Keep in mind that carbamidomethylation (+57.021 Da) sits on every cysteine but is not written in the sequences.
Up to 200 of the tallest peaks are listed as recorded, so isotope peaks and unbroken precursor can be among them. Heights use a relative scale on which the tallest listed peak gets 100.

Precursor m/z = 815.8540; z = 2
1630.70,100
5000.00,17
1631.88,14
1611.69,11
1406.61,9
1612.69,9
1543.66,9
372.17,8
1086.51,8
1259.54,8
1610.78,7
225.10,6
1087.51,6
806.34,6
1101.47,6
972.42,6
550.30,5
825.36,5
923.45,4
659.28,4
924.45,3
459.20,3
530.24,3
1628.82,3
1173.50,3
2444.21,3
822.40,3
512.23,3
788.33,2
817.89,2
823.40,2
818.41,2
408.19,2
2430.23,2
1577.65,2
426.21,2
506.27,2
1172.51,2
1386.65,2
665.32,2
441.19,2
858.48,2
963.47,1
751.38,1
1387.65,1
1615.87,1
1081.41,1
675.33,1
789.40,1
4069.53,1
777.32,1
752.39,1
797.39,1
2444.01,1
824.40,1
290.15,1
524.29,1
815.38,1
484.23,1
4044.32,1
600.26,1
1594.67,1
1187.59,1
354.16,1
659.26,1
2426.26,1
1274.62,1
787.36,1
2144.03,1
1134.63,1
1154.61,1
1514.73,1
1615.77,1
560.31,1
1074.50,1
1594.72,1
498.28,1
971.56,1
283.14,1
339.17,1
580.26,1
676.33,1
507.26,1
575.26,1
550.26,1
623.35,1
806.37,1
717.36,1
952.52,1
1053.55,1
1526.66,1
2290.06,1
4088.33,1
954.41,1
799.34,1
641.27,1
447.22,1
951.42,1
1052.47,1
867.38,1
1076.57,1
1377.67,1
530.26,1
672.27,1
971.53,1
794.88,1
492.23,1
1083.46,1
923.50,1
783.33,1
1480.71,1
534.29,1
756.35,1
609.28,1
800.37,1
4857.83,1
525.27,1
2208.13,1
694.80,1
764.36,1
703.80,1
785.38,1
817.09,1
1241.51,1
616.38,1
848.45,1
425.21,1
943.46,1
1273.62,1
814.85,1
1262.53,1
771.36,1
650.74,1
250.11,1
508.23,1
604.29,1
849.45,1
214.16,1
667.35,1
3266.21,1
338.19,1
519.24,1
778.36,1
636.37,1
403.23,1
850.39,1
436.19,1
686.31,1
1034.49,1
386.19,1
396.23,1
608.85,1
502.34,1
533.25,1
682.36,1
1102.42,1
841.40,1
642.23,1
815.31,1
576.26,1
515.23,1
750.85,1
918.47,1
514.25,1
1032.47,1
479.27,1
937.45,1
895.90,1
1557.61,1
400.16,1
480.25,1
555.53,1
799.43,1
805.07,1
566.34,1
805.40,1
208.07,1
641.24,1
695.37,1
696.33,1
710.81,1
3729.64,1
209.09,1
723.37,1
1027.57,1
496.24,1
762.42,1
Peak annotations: 290.15 [y2 +DR] | 403.23 [y3 +I] | 550.30 [y4 +F] | 665.32 [y5 +D] | 825.36 [y6 +C] | 972.42 [y7 +F] | 1101.47 [y8 +E] | 1172.51 [y9 +A] | 1259.54 [y10 +S] | 1406.61 [y11 +F] | 703.80 [y11(2+)] | 1543.66 [y12 +H] | 225.10 [b2 +SH] | 372.17 [b3 +F] | 459.20 [b4 +S] | 530.24 [b5 +A] | 659.28 [b6 +E] | 806.34 [b7 +F] | 1081.41 [b9 +CD] | 954.41 [y7-H2O] | 1083.46 [y8-H2O] | 694.80 [y11-H2O(2+)] | 354.16 [b3-H2O] | 441.19 [b4-H2O] | 512.23 [b5-H2O] | 641.27 [b6-H2O] | 788.33 [b7-H2O] | 1630.70 [precursor]
Best hit: SHFSAEFCDFIDR, almost certain
Chemical formula: C72H99N19O23S; Calculated mass: 1629.6882 Da; Mass error: +3.2 ppm; Explained intensity: 49%

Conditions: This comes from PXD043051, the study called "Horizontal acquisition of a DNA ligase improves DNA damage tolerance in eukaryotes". The sample was obtained from Adineta vaga. The proteins underwent trypsin digestion. Analysis was carried out on timsTOF Pro.